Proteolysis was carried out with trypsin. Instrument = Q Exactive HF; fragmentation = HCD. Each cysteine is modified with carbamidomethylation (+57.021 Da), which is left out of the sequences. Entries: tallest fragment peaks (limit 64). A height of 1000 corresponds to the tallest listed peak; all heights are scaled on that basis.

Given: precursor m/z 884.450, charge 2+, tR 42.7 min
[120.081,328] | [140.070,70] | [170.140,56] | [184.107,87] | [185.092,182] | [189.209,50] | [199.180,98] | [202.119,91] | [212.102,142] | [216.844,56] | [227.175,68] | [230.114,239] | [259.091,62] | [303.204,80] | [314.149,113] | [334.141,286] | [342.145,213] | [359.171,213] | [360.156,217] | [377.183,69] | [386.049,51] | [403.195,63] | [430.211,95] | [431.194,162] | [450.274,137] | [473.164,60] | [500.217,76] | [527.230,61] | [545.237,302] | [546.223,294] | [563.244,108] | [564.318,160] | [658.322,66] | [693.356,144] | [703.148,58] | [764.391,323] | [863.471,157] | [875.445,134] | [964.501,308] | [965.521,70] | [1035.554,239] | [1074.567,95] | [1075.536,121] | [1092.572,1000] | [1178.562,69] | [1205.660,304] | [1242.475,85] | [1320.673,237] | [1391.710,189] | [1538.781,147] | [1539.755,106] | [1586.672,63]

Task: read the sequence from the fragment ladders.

For the precursor at m/z 884.450 in charge state 2+, the neutral mass is 1766.885 Da.

Starting from water plus a proton (19.018), the y series reads from the C-terminus:
y(n) 303.204: +284.186 = a gap, perhaps K + R
y(n) 450.274: +147.070 = F
y(n) 564.318: +114.044 = N
y(n) 693.356: +129.038 = E
y(n) 764.391: +71.035 = A
y(n) 863.471: +99.080 = V
y(n) 964.501: +101.030 = T
y(n) 1035.554: +71.053 = A
y(n) 1092.572: +57.018 = G
y(n) 1205.660: +113.088 = L/I
y(n) 1320.673: +115.013 = D
y(n) 1391.710: +71.037 = A
y(n) 1538.781: +147.071 = F
From the final y ion to the full peptide (MH+): 229.11 = a gap, perhaps Q + T

In the b series, reading runs from the N-terminus and begins at a proton (1.007):
b2 230.114: +229.107 = a gap, perhaps Q + T
b3 377.183: +147.069 = F
b(n) 563.244: +186.061 = a gap, perhaps W, or A + D, or E + G
b(n) 1075.536: +512.292 = residues not identified by this step

That gives [229.107]FADLGATVAENF[284.186]; these steps do not settle the rest. Read L as L or I.

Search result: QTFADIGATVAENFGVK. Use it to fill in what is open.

229.107: QT, 229.106 by calculation
284.186: GVK, 284.185 by calculation
Whole peptide: calculated 1766.884 Da, measured 1766.885.

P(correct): 99%
Fragment assignments:
303.204: y(3)
450.274: y(4)
564.318: y(5)
693.356: y(6)
764.391: y(7)
863.471: y(8)
964.501: y(9)
1035.554: y(10)
1092.572: y(11)
1205.660: y(12)
1320.673: y(13)
1391.710: y(14)
1538.781: y(15)
230.114: b(2)
377.183: b(3)
563.244: b(5)
1075.536: b(11)
1074.567: y(11)-H2O
212.102: b(2)-H2O
359.171: b(3)-H2O
360.156: b(3)-NH3
430.211: b(4)-H2O
431.194: b(4)-NH3
545.237: b(5)-H2O
546.223: b(5)-NH3
658.322: b(6)-H2O
202.119: a(2)
875.445: precursor-H2O++
334.141: int(FAD)
120.081: immonium F